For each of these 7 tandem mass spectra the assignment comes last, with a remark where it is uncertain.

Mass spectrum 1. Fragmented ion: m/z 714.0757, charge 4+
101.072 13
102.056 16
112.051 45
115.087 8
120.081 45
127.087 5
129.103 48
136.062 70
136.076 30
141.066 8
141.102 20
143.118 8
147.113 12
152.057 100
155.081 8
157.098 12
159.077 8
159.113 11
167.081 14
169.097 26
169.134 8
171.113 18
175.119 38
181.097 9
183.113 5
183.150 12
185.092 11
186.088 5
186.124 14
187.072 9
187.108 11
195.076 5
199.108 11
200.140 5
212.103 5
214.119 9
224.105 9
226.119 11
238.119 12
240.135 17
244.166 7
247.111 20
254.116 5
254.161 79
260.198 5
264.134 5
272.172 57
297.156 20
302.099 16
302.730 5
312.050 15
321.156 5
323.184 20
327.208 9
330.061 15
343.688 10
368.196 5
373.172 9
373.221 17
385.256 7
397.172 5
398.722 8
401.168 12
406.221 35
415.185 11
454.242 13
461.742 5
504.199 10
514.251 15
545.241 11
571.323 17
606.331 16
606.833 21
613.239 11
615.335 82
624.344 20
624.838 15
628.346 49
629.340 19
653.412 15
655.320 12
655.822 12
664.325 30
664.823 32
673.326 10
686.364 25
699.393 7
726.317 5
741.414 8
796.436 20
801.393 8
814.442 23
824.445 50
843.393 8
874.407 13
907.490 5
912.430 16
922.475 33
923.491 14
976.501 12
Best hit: GGAYNVATTNPAQASSDNLGS(ph)PAGPTPTR via the M+1 peak [0.70]; or GGAYNVAT(ph)TNPAQASSDNLGSPAGPTPTR via the M+1 peak [0.05]; or GGAYNVATT(ph)NPAQASSDNLGSPAGPTPTR via the M+1 peak [0.05]
Localization is not certain.
Measured neutral mass: 2852.274 Da (M+1 peak)
Fragment annotation under the best match: {"Q immonium": 101.072, "Y immonium": 136.076, "y1": 175.119, "b3": 186.088, "y3": 373.221, "y8²⁺": 398.722, "y10-H3PO4²⁺": 461.742, "b6-NH3": 545.241, "y5": 571.323, "y6": 628.346, "y8": 796.436, "y10-H3PO4": 922.475}

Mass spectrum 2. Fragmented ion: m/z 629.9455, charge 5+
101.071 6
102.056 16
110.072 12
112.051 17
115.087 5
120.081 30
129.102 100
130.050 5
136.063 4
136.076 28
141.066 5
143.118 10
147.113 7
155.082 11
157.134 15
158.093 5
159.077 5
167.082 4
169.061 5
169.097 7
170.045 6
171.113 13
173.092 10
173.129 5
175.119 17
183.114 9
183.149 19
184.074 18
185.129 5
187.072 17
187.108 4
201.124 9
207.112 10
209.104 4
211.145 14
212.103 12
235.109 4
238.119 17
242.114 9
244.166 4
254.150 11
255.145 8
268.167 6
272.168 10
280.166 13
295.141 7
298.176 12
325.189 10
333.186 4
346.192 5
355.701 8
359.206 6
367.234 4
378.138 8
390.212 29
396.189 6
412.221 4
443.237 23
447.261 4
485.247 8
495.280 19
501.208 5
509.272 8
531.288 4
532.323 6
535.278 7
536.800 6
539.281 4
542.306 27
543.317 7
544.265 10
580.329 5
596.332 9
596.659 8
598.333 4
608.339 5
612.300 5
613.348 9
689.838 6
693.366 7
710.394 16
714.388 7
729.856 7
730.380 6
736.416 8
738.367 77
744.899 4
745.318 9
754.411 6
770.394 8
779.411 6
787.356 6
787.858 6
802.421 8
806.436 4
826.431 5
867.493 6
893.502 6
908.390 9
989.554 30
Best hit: VATPNISALPLSPGSPGIVTAIPLS(ph)PAVGNPR via the M+2 peak [0.90]
Calculated mass: 3142.6792 Da | Protein: Uncharacterized protein (NCU07192, Q1K5V2) | Measured neutral mass: 3144.691 Da (M+2 peak) | Order taken from the database: V1-A2, T3-A8, P10-I22, P23-S25, G29-N30
Fragment annotation: {"a2": 143.118, "y1-NH3": 158.093, "b2": 171.113, "y1": 175.119, "internal SPG": 242.114, "a3": 244.166, "b3-H2O": 254.150, "y2-NH3": 255.145, "internal PGI": 268.167, "y2": 272.168, "internal PLS-H2O": 280.166, "internal PLS": 298.176, "internal PNI": 325.189, "y7²⁺": 355.701, "internal PGIV": 367.234, "y8-H3PO4²⁺": 390.212, "internal PGSPG": 396.189, "internal PNIS": 412.221, "y4": 443.237, "y10-H3PO4²⁺": 495.280, "internal PGSPGI": 509.272, "internal PLSPGS": 539.281, "y5": 542.306, "y10²⁺": 544.265, "y6": 613.348, "y7-NH3": 693.366, "y7": 710.394, "b8": 754.411, "y8-H3PO4": 779.411, "b9": 867.493, "y10-H3PO4": 989.554}

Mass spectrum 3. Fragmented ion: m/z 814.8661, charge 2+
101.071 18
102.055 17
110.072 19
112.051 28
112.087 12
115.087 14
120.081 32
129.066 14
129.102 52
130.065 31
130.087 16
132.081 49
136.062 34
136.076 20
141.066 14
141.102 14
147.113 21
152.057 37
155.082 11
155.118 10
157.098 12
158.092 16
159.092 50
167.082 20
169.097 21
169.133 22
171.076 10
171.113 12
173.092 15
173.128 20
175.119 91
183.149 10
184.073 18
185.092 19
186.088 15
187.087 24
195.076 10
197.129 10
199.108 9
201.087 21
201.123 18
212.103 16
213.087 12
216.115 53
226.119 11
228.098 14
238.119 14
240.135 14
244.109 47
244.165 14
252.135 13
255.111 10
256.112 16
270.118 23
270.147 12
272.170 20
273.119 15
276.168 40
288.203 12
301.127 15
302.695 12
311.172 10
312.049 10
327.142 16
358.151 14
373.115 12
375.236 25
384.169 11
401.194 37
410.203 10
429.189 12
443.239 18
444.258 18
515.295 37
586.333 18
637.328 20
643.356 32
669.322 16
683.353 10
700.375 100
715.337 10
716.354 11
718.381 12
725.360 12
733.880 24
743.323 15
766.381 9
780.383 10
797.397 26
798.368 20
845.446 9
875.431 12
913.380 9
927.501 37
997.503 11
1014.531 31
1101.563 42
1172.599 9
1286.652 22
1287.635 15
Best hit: GWGGASSLNGGAAS(ph)SLR via the M+1 peak [0.90]; or GWGGASSLNGGAASS(ph)LR via the M+1 peak [0.05]
Localization is not certain.
Calculated mass: 1626.7151 Da | Protein: Pre-mRNA splicing factor (NCU02716, Q7SGD3) | Measured neutral mass: 1627.718 Da (M+1 peak) | Order taken from the database: G1-W2, S6-S14
Fragment annotation under the best match: {"R-NH3 immonium": 112.087, "y1-NH3": 158.092, "W immonium": 159.092, "y1": 175.119, "internal GGA": 186.088, "a2": 216.115, "b2": 244.109, "internal GGAS": 273.119, "y2": 288.203, "b3": 301.127, "b4": 358.151, "y3": 375.236, "a5": 401.194, "b5": 429.189, "y4-H3PO4": 444.258, "y5-H3PO4": 515.295, "y6-H3PO4": 586.333, "y7-H3PO4": 643.356, "y8-H3PO4": 700.375, "y10-H3PO4": 927.501, "y11-H3PO4": 1014.531, "y12-H3PO4": 1101.563, "y13-H3PO4": 1172.599, "y15-H3PO4": 1286.652}

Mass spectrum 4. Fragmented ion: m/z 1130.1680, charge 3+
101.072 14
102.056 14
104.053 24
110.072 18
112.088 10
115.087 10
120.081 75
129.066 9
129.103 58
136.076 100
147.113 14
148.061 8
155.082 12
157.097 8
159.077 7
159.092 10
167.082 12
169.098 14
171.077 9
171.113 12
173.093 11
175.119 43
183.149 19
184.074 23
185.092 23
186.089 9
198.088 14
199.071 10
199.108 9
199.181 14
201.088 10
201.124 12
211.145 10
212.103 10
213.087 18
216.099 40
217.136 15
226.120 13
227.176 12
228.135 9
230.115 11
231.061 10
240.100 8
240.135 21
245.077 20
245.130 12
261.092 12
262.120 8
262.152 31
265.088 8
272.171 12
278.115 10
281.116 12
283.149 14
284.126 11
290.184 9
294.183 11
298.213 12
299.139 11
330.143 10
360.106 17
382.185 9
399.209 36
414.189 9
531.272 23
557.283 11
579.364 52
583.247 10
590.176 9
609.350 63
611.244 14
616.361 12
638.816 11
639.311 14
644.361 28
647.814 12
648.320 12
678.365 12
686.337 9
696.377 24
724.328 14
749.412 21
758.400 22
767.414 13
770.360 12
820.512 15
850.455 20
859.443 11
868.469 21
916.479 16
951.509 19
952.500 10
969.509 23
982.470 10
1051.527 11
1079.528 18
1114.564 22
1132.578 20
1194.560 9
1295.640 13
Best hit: RGSMVINTGYNT(ph)NMIDDEYYTTASPIHSR via the M+2 peak [0.95]
Calculated mass: 3385.4745 Da | Protein: Uncharacterized protein (NCU01487, Q7RXU5) | Measured neutral mass: 3387.482 Da (M+2 peak) | Order taken from the database: R1-V5, N11-D16, D17-E18, P25-I26
Fragment annotation: {"E immonium": 102.056, "M immonium": 104.053, "H immonium": 110.072, "R-NH3 immonium": 112.088, "Y immonium": 136.076, "internal TA-H2O": 155.082, "internal SP-CO": 157.097, "internal TG": 159.077, "internal SP-H2O": 167.082, "internal TA": 173.093, "y1": 175.119, "internal PI-CO": 183.149, "internal SP": 185.092, "internal NT-H2O": 198.088, "internal PI": 211.145, "internal NT": 216.099, "internal MI-CO": 217.136, "internal IN": 228.135, "internal DD": 231.061, "internal DE": 245.077, "internal MI": 245.130, "y2": 262.152, "internal YN": 278.115, "b3-H2O": 283.149, "internal DDE": 360.106, "y3-NH3": 382.185, "y3": 399.209, "b4-H2O": 414.189, "b5": 531.272, "y5": 609.350, "a6": 616.361, "b12-H3PO4²⁺": 638.816, "y11-H2O²⁺": 639.311, "b6": 644.361, "y11²⁺": 648.320, "y6-H2O": 678.365, "y6": 696.377, "y7-H2O": 749.412, "b7": 758.400, "y7": 767.414, "y13²⁺": 770.360, "y8-H2O": 850.455, "b8": 859.443, "y8": 868.469, "b9": 916.479, "y9-H2O": 951.509, "y9-NH3": 952.500, "y9": 969.509, "b10": 1079.528, "y10-H2O": 1114.564, "y10": 1132.578, "y11": 1295.640}

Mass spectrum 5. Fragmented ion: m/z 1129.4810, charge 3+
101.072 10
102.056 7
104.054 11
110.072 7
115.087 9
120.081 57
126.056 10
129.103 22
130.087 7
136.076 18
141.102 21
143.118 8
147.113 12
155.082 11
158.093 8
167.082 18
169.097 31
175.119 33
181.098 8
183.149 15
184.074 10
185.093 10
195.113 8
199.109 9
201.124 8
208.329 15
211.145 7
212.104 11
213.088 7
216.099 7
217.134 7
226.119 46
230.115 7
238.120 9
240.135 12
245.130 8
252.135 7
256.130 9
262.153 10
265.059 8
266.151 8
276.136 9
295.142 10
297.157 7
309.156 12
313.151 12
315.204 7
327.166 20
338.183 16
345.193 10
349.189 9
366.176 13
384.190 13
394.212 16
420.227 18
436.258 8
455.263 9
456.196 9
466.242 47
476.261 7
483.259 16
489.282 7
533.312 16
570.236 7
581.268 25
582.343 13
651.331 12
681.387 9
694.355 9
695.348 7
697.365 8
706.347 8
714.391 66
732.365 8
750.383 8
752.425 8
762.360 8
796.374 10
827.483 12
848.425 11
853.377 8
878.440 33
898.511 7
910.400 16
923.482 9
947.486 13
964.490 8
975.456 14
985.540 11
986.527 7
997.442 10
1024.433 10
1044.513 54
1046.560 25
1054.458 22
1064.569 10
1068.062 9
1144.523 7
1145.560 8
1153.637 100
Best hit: GAPPM(ox)NN(deam)YYPAGMPAGFGGFQTPS(ph)PSIDQYR via the M+1 peak [0.30]; or GAPPM(ox)N(deam)NYYPAGMPAGFGGFQTPS(ph)PSIDQYR via the M+1 peak [0.25]; or GAPPM(ox)NNYYPAGMPAGFGGFQ(deam)TPS(ph)PSIDQYR via the M+1 peak [0.20]; or GAPPM(ox)NNYYPAGMPAGFGGFQTPS(ph)PSIDQYR via the M+2 peak [0.10]
Deamidation and a 13C precursor both add about 1 Da.
Protein: RNA binding protein Jsn1 (NCU06199, Q7SBC4) | Measured neutral mass: 3385.421 Da (M+1 peak)
Fragment annotation under the best match: {"a2": 101.072, "M immonium": 104.054, "F immonium": 120.081, "Y immonium": 136.076, "y1-NH3": 158.093, "y1": 175.119, "b3": 226.119, "internal APP": 266.151, "internal AGF": 276.136, "internal QTP-H2O": 309.156, "internal QTP": 327.166, "y2": 338.183, "y3": 466.242, "y4": 581.268, "y5": 694.355, "y7": 878.440, "y16-NH3²⁺": 910.400, "y9-H3PO4": 1044.513, "y10-H3PO4": 1145.560}

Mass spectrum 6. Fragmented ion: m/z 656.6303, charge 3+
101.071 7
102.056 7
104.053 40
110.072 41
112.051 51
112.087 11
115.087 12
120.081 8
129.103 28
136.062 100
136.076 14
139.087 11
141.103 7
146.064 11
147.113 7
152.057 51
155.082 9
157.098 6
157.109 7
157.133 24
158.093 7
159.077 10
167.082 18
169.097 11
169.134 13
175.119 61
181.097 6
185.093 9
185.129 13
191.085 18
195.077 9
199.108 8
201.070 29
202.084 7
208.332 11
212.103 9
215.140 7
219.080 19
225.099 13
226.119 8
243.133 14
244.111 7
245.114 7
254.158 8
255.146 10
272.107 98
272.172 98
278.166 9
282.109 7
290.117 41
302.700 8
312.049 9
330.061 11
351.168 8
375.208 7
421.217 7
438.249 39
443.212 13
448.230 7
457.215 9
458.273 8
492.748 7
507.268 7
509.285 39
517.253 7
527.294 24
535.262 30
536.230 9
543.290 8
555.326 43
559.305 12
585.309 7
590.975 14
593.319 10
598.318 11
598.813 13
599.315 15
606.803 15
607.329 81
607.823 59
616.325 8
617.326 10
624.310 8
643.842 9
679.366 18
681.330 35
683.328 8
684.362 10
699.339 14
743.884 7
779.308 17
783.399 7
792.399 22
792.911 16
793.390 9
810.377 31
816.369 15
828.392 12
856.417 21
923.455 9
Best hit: RAGYSPDS(ph)PVGDEPPVSR via the M+2 peak [0.85]
Calculated mass: 1964.8629 Da | Protein: J domain-containing protein (NCU05199, V5IMV3) | Measured neutral mass: 1966.869 Da (M+2 peak) | Order taken from the database: R1-Y4, P6-V10, G11-D12, P15-S17
Fragment annotation: {"E immonium": 102.056, "R-NH3 immonium": 112.087, "Y immonium": 136.076, "y1-H2O": 157.109, "y1-NH3": 158.093, "y1": 175.119, "y5²⁺": 278.166, "b4": 448.230, "b9-H3PO4²⁺": 457.215, "y4": 458.273, "a5": 507.268, "b5-H2O": 517.253, "b5": 535.262, "y5": 555.326, "y6": 684.362, "b8-H3PO4": 816.369, "y8": 856.417}

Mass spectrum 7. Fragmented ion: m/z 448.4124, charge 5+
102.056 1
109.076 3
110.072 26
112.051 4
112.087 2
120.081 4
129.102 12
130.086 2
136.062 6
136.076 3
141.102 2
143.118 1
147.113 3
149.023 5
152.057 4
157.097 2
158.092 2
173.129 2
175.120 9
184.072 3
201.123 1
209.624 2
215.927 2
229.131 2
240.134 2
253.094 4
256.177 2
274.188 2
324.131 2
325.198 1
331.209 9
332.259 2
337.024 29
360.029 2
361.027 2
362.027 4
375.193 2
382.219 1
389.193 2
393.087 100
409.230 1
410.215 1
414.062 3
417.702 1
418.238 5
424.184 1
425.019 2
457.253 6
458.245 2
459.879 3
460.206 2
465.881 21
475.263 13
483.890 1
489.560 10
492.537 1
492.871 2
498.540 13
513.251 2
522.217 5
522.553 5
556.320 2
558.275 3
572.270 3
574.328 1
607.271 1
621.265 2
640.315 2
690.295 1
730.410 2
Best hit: RVS(ph)GSGGGHGTAHHDAVVGSGVR via the M+1 peak [0.85]; or RVSGS(ph)GGGHGTAHHDAVVGSGVR via the M+1 peak [0.10]
Localization is not certain.
Calculated mass: 2236.0247 Da | Protein: Uncharacterized protein (NCU09693, V5IL77) | Measured neutral mass: 2237.026 Da (M+1 peak) | Order taken from the database: R1-V2, S3-H13, H14-D15
Fragment annotation under the best match: {"H immonium": 110.072, "R-NH3 immonium": 112.087, "b2-NH3²⁺": 120.081, "y1-NH3": 158.092, "y1": 175.120, "y4²⁺": 209.624, "y5-H2O²⁺": 229.131, "b2": 256.177, "y2": 274.188, "internal HDA": 324.131, "b3-H3PO4": 325.198, "y3": 331.209, "b4-H3PO4": 382.219, "b9-H3PO4²⁺": 389.193, "b10-H3PO4²⁺": 417.702, "y4": 418.238, "y5-H2O": 457.253, "y5": 475.263, "b15³⁺": 498.540, "b16³⁺": 522.217, "b16³⁺ iso1": 522.553, "y6-H2O": 556.320, "b13-H3PO4²⁺": 572.270, "y6": 574.328, "b19³⁺": 607.271, "b13²⁺": 621.265, "b8-H3PO4": 640.315}

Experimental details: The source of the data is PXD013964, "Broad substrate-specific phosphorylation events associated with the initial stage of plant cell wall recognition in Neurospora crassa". Derived from Neurospora crassa. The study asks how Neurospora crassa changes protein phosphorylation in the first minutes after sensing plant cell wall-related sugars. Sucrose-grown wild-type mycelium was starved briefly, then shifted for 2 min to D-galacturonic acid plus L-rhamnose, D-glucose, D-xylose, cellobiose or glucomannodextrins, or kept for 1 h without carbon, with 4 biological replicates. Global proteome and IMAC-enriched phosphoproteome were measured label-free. Proteins were proteolysed with trypsin. The spectra were recorded on Q Exactive.